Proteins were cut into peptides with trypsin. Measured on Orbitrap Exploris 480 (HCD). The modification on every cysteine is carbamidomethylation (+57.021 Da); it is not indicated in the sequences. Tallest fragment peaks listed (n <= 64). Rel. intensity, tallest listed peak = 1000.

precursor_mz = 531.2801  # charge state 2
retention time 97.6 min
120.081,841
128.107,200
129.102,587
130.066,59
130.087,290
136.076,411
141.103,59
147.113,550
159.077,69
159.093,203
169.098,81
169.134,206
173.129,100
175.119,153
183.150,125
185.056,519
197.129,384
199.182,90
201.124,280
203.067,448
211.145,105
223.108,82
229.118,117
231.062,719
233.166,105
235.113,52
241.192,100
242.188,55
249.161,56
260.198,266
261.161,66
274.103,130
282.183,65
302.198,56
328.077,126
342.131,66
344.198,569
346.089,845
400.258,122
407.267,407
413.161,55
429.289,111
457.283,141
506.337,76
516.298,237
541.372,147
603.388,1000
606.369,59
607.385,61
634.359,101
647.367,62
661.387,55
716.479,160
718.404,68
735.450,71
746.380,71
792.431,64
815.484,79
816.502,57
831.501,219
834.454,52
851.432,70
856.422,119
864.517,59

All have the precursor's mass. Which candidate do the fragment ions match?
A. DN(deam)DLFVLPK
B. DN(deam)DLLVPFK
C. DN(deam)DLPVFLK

C, i.e. DN(deam)DLPVFLK. Count the b and y ions that match: 7 for A, 7 for B and 10 for C.

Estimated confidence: 0.98
Annotated peaks:
y1 +K	147.113
y2 +L	260.198
y3 +F	407.267
y4 +V	506.337
y5 +P	603.388
y5²⁺	302.198
y6 +L	716.479
y7 +D	831.501
b2 +DN(deam)	231.062
b3 +D	346.089
y1-H2O	129.102
y1-NH3	130.087
y2-H2O	242.188
b3-H2O	328.077
a2	203.067
internal-PV-CO	169.134
internal-LP-CO	183.150
internal-PV	197.129
internal-DL-CO	201.124
internal-LP	211.145
internal-DL	229.118
internal-FL-CO	233.166
internal-FL	261.161
internal-PVF	344.198
internal-LPVF	457.283
immonium F	120.081